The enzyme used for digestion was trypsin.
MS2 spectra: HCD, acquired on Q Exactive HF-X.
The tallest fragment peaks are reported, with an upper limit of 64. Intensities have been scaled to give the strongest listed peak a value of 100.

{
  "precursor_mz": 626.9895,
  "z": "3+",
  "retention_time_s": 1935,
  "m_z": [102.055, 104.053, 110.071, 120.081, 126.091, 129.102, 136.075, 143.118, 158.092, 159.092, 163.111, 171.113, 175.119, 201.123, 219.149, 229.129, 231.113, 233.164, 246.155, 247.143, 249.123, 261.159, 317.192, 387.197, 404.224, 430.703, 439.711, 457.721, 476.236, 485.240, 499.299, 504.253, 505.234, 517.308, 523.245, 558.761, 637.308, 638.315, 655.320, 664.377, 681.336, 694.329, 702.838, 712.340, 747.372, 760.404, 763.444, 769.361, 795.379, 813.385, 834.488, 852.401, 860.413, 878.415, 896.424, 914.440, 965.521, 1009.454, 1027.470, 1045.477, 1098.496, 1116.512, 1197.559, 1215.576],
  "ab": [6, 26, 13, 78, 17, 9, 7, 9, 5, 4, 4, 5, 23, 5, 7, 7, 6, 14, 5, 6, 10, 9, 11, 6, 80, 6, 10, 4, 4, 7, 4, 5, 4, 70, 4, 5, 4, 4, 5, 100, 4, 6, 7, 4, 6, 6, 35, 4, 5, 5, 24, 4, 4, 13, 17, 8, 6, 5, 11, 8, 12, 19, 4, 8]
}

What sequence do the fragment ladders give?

The precursor at m/z 626.9895, charge 3+, has a neutral mass of 1877.947 Da.

The y series goes from the C-terminus, and its starting value is water plus a proton (19.018):
y1 175.119: +156.101 = R
y2 246.155: +71.036 = A
y3 317.192: +71.037 = A
y4 404.224: +87.032 = S
y5 517.308: +113.084 = L/I
y6 664.377: +147.069 = F
y7 763.444: +99.067 = V
y8 834.488: +71.044 = A
y9 965.521: +131.033 = M
Remaining mass between the last y ion and MH+: 913.43 = a gap that this step does not resolve

Stepping through the b ions from the N-terminus, beginning from a proton (1.007):
b? 655.320: +654.313 = a gap that this step does not resolve
b? 712.340: +57.020 = G
b? 813.385: +101.045 = T
b? 914.440: +101.055 = T
b? 1045.477: +131.037 = M
b? 1116.512: +71.035 = A
b? 1215.576: +99.064 = V

Sequence with mass gaps: <gap 654.313>GTTMAVFLSAAR. Leu and Ile weigh the same, so both are written L.

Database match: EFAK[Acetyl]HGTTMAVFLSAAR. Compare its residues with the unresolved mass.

EFAK[Acetyl]H accounts for the 654.313 gap (calc. 654.313).
Its calculated mass is 1877.946 Da, and the precursor gives 1877.947.

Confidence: very high
Explained peaks: 102.055: a1, 104.053: M immonium, 110.071: H immonium, 120.081: F immonium, 126.091: K(ac)-NH3 immonium, 143.118: K(ac) immonium, 158.092: y1-NH3, 171.113: int(AV), 175.119: y1, 201.123: int(LS), 219.149: int(VF-CO), 229.129: y2-NH3, 233.164: int(FL-CO), 246.155: y2, 247.143: int(VF), 249.123: a2, 261.159: int(FL), 317.192: y3, 387.197: y4-NH3, 404.224: y4, 457.721: b8++, 499.299: y5-H2O, 517.308: y5, 523.245: b9++, 558.761: b10++, 637.308: b5-H2O, 655.320: b5, 664.377: y6, 694.329: b6-H2O, 712.340: b6, 763.444: y7, 795.379: b7-H2O, 813.385: b7, 834.488: y8, 896.424: b8-H2O, 914.440: b8, 965.521: y9, 1027.470: b9-H2O, 1045.477: b9, 1098.496: b10-H2O, 1116.512: b10, 1197.559: b11-H2O, 1215.576: b11